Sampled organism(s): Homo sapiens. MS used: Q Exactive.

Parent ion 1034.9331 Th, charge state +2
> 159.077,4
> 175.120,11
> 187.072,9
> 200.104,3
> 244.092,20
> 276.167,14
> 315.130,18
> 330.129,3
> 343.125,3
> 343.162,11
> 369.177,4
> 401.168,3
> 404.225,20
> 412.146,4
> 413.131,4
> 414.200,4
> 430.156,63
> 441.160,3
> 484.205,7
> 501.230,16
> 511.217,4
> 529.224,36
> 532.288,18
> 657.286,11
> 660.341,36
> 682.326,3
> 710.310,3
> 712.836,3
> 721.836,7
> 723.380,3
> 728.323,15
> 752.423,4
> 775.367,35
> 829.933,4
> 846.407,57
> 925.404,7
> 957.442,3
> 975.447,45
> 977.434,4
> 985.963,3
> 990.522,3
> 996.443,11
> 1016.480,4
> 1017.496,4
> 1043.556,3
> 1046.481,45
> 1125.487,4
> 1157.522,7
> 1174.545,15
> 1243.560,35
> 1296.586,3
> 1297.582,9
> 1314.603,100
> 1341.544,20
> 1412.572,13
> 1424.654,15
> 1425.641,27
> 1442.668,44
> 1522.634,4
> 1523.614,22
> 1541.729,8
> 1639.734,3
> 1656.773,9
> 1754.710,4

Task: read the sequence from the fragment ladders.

The uncharged mass of the precursor at m/z 1034.9331 (2+) is 2067.852 Da.

y series read C-terminus first; origin at water plus a proton (19.018):
y1 175.120: +156.102 = R
y2 276.167: +101.047 = T
y3 404.225: +128.058 = Q
y4 532.288: +128.063 = Q
y5 660.341: +128.053 = Q
y6 775.367: +115.026 = D
y7 846.407: +71.040 = A
y8 975.447: +129.040 = E
y9 1046.481: +71.034 = A
y10 1174.545: +128.064 = Q
y11 1341.544: +166.999 = S(+79.97)
y12 1412.572: +71.028 = A
Going from the last y ion to the whole peptide (MH+): 656.29 = an open gap

With a proton (1.007) as the starting point, the b ladder from the N-terminus reads:
b 187.072: +186.065 = a gap, perhaps W, or A + D, or E + G
b 315.130: +128.058 = Q
b 430.156: +115.026 = D
b 529.224: +99.068 = V
b 657.286: +128.062 = Q
b 728.323: +71.037 = A

These steps get as far as {186.065}QDVQAS[Phospho]QAEADQQQTR, leaving the gaps open.

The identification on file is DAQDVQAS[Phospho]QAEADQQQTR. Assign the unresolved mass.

DA weighs 186.064, for the gap of 186.065.
Total: 2067.849 Da calculated, 2067.852 Da from the precursor.

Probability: 0.99
Peak identities: y1 (175.120); y2 (276.167); y3 (404.225); y4 (532.288); y5 (660.341); y6 (775.367); y7 (846.407); y8 (975.447); y9 (1046.481); y10 (1174.545); y11 (1341.544); y12 (1412.572); b2 (187.072); b3 (315.130); b4 (430.156); b5 (529.224); b6 (657.286); b7 (728.323); y8-H2O (957.442); y10-NH3 (1157.522); y11-H3PO4 (1243.560); y12-H3PO4 (1314.603); y13-H3PO4 (1442.668); y13-H2O (1522.634); y13-NH3 (1523.614); y13-H3PO4++ (721.836); y14-H3PO4 (1541.729); y15-H3PO4 (1656.773); b4-H2O (412.146); b4-NH3 (413.131); b5-H2O (511.217); b7-H2O (710.310); b9-H3PO4 (925.404); b10-H3PO4 (996.443); b11-H3PO4 (1125.487); a2 (159.077); a5 (501.230); int. AQ (200.104); int. QD (244.092); int. QDV (343.162); int. AQDV (414.200)